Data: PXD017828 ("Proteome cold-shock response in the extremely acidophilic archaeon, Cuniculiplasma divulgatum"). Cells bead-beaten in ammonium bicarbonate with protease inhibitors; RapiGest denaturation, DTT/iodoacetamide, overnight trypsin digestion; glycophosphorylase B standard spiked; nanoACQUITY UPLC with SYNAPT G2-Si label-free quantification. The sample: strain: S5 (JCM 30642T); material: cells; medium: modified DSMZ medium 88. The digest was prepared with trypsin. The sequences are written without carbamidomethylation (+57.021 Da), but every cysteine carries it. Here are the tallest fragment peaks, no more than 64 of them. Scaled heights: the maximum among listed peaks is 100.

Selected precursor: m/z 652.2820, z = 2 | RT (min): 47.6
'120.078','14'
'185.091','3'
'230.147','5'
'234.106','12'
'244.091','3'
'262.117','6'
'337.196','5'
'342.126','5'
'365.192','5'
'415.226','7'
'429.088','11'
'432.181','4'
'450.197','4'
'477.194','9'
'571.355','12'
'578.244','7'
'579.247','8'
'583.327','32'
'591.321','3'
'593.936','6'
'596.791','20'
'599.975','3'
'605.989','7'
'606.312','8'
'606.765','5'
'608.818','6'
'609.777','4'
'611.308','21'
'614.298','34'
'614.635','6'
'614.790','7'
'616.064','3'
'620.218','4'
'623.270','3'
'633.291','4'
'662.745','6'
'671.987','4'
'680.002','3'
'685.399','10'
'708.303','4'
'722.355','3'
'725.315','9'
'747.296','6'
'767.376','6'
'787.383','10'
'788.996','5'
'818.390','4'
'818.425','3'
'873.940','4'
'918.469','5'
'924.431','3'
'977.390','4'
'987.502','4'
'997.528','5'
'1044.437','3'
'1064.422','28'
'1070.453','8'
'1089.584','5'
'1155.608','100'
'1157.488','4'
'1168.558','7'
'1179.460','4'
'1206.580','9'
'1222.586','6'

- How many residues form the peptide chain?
  12 residues.

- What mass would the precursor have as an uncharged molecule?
  Using (m/z − 1.00728) × 2, the mass is 1302.549 Da.

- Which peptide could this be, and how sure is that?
  FNSTEFTGGESQ (confidence 0.90)

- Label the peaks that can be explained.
  y2 234.106
y5 477.194
y6 578.244
y7 725.315
b2 262.117
b4 450.197
b5 579.247
b10 1070.453
b11 1157.488
b4-H2O 432.181
b6-H2O 708.303
imm. F 120.078

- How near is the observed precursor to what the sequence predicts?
  Compared with the calculated m/z (652.2755), the error amounts to +10.0 ppm.

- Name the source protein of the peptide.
  Small ribosomal subunit protein eS4 (rps4e, A0A1N5VXM9), residues 226 to 237.

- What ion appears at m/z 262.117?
  Ion: b2. m/z: 262.117. Corresponds to the first 2 residues (FN), charge 1+.

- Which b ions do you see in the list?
  b2, b4, b5, b10 and b11.